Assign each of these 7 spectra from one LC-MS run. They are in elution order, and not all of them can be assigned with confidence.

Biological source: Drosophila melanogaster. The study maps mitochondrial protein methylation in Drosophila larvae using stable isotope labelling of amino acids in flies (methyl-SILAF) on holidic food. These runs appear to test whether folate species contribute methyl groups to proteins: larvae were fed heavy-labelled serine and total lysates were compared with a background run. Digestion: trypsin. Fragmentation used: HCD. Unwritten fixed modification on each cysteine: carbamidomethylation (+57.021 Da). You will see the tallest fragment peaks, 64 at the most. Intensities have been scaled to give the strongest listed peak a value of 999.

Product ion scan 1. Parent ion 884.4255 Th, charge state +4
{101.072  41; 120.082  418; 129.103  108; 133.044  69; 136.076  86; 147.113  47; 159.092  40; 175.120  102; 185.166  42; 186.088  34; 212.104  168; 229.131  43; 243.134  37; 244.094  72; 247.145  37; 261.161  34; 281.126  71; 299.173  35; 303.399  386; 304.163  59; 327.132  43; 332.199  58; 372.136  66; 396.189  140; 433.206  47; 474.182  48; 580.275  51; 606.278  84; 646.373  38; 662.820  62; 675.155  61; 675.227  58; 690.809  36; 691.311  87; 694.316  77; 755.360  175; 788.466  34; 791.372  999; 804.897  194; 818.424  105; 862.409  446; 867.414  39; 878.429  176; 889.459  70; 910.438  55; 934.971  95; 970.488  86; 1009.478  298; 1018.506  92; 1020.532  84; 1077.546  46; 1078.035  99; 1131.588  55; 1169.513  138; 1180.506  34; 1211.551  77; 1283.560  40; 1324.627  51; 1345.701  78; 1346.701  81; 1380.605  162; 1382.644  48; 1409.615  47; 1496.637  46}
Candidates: {"KWTHAGADSAADLGQVFIAVDPNCFAPNFEER at M+1": 0.99}
Calculated mass: 3532.6470 Da
Fragment ions:
{101.072  41 <imm. Q>; 120.082  418 <imm. F>; 129.103  108 <unassigned>; 133.044  69 <imm. C(cam)>; 136.076  86 <unassigned>; 147.113  47 <unassigned>; 159.092  40 <imm. W>; 175.120  102 <y1>; 185.166  42 <unassigned>; 186.088  34 <internal GQ>; 212.104  168 <internal PN>; 229.131  43 <unassigned>; 243.134  37 <unassigned>; 244.094  72 <internal GAD>; 247.145  37 <internal VF>; 261.161  34 <internal FI>; 281.126  71 <unassigned>; 299.173  35 <internal LGQ>; 303.399  386 <unassigned>; 304.163  59 <y2>; 327.132  43 <internal DPN>; 332.199  58 <internal FIA>; 372.136  66 <internal PNC>; 396.189  140 <y6++>; 433.206  47 <y3>; 474.182  48 <unassigned>; 580.275  51 <y4>; 606.278  84 <b12++>; 646.373  38 <unassigned>; 662.820  62 <b13++>; 675.155  61 <unassigned>; 675.227  58 <unassigned>; 690.809  36 <y11++>; 691.311  87 <y11++ 13C>; 694.316  77 <y5>; 755.360  175 <b15++>; 788.466  34 <unassigned>; 791.372  999 <y6>; 804.897  194 <b16++>; 818.424  105 <unassigned>; 862.409  446 <y7>; 867.414  39 <b8>; 878.429  176 <b17++>; 889.459  70 <unassigned>; 910.438  55 <unassigned>; 934.971  95 <b18++>; 970.488  86 <b19++>; 1009.478  298 <y8>; 1018.506  92 <unassigned>; 1020.532  84 <unassigned>; 1077.546  46 <b21++>; 1078.035  99 <unassigned>; 1131.588  55 <unassigned>; 1169.513  138 <y9>; 1180.506  34 <unassigned>; 1211.551  77 <b12>; 1283.560  40 <y10>; 1324.627  51 <b13>; 1345.701  78 <unassigned>; 1346.701  81 <unassigned>; 1380.605  162 <y11>; 1382.644  48 <y25-H2O++>; 1409.615  47 <unassigned>; 1496.637  46 <unassigned>}

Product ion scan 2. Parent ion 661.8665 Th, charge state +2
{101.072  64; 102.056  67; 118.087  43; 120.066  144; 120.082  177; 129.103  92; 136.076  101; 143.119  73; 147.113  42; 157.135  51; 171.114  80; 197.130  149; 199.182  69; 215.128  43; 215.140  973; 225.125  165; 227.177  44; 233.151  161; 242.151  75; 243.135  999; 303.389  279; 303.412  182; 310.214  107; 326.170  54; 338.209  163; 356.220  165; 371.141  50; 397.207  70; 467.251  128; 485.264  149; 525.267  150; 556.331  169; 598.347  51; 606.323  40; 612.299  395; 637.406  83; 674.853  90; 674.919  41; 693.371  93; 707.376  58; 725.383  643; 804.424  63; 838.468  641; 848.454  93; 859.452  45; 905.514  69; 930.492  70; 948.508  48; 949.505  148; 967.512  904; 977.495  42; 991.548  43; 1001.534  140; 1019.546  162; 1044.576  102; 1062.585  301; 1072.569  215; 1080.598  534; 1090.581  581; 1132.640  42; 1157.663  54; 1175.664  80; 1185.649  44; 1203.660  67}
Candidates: none found

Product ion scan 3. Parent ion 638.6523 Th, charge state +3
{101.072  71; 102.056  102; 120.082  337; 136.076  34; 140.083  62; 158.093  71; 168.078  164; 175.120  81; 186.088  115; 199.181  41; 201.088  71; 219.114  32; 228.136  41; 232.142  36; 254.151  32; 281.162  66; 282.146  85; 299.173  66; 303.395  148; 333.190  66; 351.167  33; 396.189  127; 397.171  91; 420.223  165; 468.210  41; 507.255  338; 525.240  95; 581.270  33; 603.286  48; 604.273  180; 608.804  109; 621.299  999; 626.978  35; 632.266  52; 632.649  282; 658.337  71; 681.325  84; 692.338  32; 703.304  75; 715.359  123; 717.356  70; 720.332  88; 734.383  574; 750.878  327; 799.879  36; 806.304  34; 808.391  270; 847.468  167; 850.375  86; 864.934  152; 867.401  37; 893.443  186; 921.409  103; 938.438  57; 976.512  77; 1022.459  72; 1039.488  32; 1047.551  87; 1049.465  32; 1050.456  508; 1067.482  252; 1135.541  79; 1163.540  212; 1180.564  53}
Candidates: no reliable match

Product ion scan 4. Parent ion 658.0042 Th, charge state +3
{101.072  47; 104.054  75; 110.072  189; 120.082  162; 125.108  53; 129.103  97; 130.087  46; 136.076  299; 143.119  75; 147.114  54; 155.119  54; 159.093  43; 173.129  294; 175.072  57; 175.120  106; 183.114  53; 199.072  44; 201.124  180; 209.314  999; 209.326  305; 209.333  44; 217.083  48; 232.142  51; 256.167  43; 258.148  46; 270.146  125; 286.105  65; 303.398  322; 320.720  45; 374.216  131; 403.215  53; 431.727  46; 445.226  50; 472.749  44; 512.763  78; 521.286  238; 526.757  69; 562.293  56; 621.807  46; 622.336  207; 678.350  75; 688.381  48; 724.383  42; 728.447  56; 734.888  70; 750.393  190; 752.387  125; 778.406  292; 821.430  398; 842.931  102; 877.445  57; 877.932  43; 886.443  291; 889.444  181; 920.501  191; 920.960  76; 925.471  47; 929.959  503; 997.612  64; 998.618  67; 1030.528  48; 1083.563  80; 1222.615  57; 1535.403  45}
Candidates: unassigned

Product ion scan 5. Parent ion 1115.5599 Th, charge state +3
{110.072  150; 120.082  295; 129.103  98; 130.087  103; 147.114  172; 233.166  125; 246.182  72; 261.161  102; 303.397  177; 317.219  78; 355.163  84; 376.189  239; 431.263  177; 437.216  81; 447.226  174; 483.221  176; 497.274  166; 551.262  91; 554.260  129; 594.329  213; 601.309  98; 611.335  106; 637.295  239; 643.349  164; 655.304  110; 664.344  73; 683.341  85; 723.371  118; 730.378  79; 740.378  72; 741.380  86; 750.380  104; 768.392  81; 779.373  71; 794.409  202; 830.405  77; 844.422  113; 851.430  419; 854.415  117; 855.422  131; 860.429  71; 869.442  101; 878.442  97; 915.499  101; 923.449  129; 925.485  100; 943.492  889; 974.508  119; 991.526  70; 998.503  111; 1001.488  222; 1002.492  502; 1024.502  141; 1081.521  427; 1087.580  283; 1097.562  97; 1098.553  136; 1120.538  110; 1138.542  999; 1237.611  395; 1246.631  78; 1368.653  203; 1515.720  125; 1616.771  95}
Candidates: {"FIDAPVSGGVP[+15.9949]GAEQATLTFMVGGTEAEYNAVK at M+2": 0.90}
Calculated mass: 3341.6126 Da
Fragment ions:
{110.072  150 <unassigned>; 120.082  295 <imm. F>; 129.103  98 <y1-H2O>; 130.087  103 <y1-NH3>; 147.114  172 <y1>; 233.166  125 <a2>; 246.182  72 <y2>; 261.161  102 <b2>; 303.397  177 <unassigned>; 317.219  78 <y3>; 355.163  84 <unassigned>; 376.189  239 <b3>; 431.263  177 <y4>; 437.216  81 <unassigned>; 447.226  174 <b4>; 483.221  176 <unassigned>; 497.274  166 <internal PVSGGV>; 551.262  91 <unassigned>; 554.260  129 <unassigned>; 594.329  213 <y5>; 601.309  98 <unassigned>; 611.335  106 <unassigned>; 637.295  239 <unassigned>; 643.349  164 <b6>; 655.304  110 <unassigned>; 664.344  73 <unassigned>; 683.341  85 <unassigned>; 723.371  118 <y6>; 730.378  79 <b7>; 740.378  72 <unassigned>; 741.380  86 <unassigned>; 750.380  104 <unassigned>; 768.392  81 <unassigned>; 779.373  71 <unassigned>; 794.409  202 <y7>; 830.405  77 <unassigned>; 844.422  113 <b9>; 851.430  419 <unassigned>; 854.415  117 <unassigned>; 855.422  131 <unassigned>; 860.429  71 <unassigned>; 869.442  101 <unassigned>; 878.442  97 <unassigned>; 915.499  101 <a10>; 923.449  129 <y8>; 925.485  100 <b10-H2O>; 943.492  889 <b10>; 974.508  119 <unassigned>; 991.526  70 <unassigned>; 998.503  111 <unassigned>; 1001.488  222 <unassigned>; 1002.492  502 <unassigned>; 1024.502  141 <y9>; 1081.521  427 <y10>; 1087.580  283 <unassigned>; 1097.562  97 <unassigned>; 1098.553  136 <unassigned>; 1120.538  110 <y11-H2O>; 1138.542  999 <y11>; 1237.611  395 <y12>; 1246.631  78 <unassigned>; 1368.653  203 <y13>; 1515.720  125 <y14>; 1616.771  95 <y15>}

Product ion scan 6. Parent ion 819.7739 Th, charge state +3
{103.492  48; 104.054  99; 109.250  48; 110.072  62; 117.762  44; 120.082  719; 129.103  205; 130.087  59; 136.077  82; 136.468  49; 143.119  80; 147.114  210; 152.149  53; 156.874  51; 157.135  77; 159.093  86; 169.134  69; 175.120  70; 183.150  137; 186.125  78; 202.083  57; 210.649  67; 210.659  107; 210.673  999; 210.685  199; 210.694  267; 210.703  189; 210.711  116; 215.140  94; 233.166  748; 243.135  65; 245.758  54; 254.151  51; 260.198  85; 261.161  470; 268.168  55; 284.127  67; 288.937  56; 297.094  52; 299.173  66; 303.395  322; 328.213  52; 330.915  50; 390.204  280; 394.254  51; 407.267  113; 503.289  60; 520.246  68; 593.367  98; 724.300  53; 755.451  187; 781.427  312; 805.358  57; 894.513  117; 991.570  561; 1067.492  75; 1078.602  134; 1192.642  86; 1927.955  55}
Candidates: {"FLEIGKFDLSNNSPLGMSVFLK at M+1": 0.98}
Calculated mass: 2455.2821 Da
Fragment ions:
{103.492  48 <unassigned>; 104.054  99 <imm. M>; 109.250  48 <unassigned>; 110.072  62 <unassigned>; 117.762  44 <unassigned>; 120.082  719 <imm. F>; 129.103  205 <y1-H2O>; 130.087  59 <y1-NH3>; 136.077  82 <unassigned>; 136.468  49 <unassigned>; 143.119  80 <unassigned>; 147.114  210 <y1>; 152.149  53 <unassigned>; 156.874  51 <unassigned>; 157.135  77 <unassigned>; 159.093  86 <unassigned>; 169.134  69 <unassigned>; 175.120  70 <unassigned>; 183.150  137 <unassigned>; 186.125  78 <internal GK>; 202.083  57 <internal SN>; 210.649  67 <unassigned>; 210.659  107 <unassigned>; 210.673  999 <unassigned>; 210.685  199 <unassigned>; 210.694  267 <unassigned>; 210.703  189 <unassigned>; 210.711  116 <unassigned>; 215.140  94 <internal LE-CO>; 233.166  748 <a2>; 243.135  65 <internal LE>; 245.758  54 <unassigned>; 254.151  51 <unassigned>; 260.198  85 <y2>; 261.161  470 <b2>; 268.168  55 <internal PLG>; 284.127  67 <unassigned>; 288.937  56 <unassigned>; 297.094  52 <unassigned>; 299.173  66 <unassigned>; 303.395  322 <unassigned>; 328.213  52 <unassigned>; 330.915  50 <unassigned>; 390.204  280 <b3>; 394.254  51 <unassigned>; 407.267  113 <y3>; 503.289  60 <b4>; 520.246  68 <unassigned>; 593.367  98 <y5>; 724.300  53 <unassigned>; 755.451  187 <unassigned>; 781.427  312 <y7>; 805.358  57 <unassigned>; 894.513  117 <y8>; 991.570  561 <y9>; 1067.492  75 <unassigned>; 1078.602  134 <y10>; 1192.642  86 <y11>; 1927.955  55 <unassigned>}

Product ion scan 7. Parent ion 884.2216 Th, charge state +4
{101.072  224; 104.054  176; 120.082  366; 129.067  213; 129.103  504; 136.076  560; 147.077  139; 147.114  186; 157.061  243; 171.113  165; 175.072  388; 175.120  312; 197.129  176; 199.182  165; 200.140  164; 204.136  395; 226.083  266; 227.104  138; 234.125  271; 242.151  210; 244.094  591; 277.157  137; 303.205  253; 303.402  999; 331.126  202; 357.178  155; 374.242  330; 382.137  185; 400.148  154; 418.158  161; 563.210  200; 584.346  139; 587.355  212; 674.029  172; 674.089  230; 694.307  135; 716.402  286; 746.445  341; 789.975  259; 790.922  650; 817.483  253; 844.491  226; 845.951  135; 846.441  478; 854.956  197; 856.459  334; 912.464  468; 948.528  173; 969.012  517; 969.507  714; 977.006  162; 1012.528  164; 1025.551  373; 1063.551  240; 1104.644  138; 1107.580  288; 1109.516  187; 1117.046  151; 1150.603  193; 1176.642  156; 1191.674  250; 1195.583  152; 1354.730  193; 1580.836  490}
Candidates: {"AKEAALGTNPLSLGANATN[+0.9840]GDKFLLDMATTAVAVGK at M+2": 0.85}
Calculated mass: 3530.8290 Da
Fragment ions:
{101.072  224 <unassigned>; 104.054  176 <imm. M>; 120.082  366 <imm. F>; 129.067  213 <unassigned>; 129.103  504 <y1-H2O>; 136.076  560 <unassigned>; 147.077  139 <unassigned>; 147.114  186 <y1>; 157.061  243 <unassigned>; 171.113  165 <unassigned>; 175.072  388 <unassigned>; 175.120  312 <unassigned>; 197.129  176 <unassigned>; 199.182  165 <unassigned>; 200.140  164 <b2>; 204.136  395 <y2>; 226.083  266 <unassigned>; 227.104  138 <unassigned>; 234.125  271 <unassigned>; 242.151  210 <internal ALG>; 244.094  591 <unassigned>; 277.157  137 <unassigned>; 303.205  253 <y3>; 303.402  999 <unassigned>; 331.126  202 <unassigned>; 357.178  155 <unassigned>; 374.242  330 <y4>; 382.137  185 <unassigned>; 400.148  154 <unassigned>; 418.158  161 <unassigned>; 563.210  200 <unassigned>; 584.346  139 <b6>; 587.355  212 <unassigned>; 674.029  172 <unassigned>; 674.089  230 <unassigned>; 694.307  135 <unassigned>; 716.402  286 <unassigned>; 746.445  341 <y8>; 789.975  259 <unassigned>; 790.922  650 <unassigned>; 817.483  253 <y9>; 844.491  226 <unassigned>; 845.951  135 <unassigned>; 846.441  478 <unassigned>; 854.956  197 <unassigned>; 856.459  334 <b9>; 912.464  468 <unassigned>; 948.528  173 <y10>; 969.012  517 <unassigned>; 969.507  714 <unassigned>; 977.006  162 <y19++>; 1012.528  164 <y20++>; 1025.551  373 <unassigned>; 1063.551  240 <y11>; 1104.644  138 <unassigned>; 1107.580  288 <unassigned>; 1109.516  187 <unassigned>; 1117.046  151 <unassigned>; 1150.603  193 <unassigned>; 1176.642  156 <y12>; 1191.674  250 <unassigned>; 1195.583  152 <unassigned>; 1354.730  193 <unassigned>; 1580.836  490 <unassigned>}